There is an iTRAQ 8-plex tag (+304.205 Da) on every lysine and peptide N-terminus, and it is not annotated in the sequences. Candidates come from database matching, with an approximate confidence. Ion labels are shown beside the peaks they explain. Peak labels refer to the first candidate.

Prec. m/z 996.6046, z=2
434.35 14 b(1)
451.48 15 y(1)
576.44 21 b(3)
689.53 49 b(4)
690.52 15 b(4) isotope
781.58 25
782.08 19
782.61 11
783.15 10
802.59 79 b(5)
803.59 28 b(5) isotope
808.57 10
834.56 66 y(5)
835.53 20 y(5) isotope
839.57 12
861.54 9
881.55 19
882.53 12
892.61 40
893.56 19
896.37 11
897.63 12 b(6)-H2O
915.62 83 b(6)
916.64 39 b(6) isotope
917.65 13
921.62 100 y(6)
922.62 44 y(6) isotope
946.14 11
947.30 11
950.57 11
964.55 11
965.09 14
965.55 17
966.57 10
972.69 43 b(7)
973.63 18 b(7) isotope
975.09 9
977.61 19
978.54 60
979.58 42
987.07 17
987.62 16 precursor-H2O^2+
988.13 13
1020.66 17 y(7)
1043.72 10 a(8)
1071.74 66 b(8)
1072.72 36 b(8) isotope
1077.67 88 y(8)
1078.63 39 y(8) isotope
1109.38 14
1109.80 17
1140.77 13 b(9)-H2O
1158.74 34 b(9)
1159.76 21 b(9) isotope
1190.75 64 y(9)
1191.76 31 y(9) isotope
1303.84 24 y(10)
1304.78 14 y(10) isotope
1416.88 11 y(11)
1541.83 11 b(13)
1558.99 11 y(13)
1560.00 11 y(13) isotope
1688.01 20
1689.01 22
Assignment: EAALILGVSPTANK
Reliability: very strong, 99%
Modifications: only the fixed ones | Chemical formula: C75[13C]14H154N22[15N]2O26 | Precursor error: +3.5 ppm | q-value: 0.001

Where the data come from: The sample was taken from Rattus norvegicus. Recorded for this sample: strain: Sprague Dawley; material: primary neonatal cardiomyocytes; treatment: anti-Flag immunoprecipitation; medium: DMEM/F12 with 10% fetal bovine serum; mixed conditions: 3 Flag-MEF2A transfected and 3 non-transfected control IPs. The sample was digested using trypsin. How were the spectra acquired? On Orbitrap Fusion, using CID. Fragment m/z values are accurate only to about 0.5.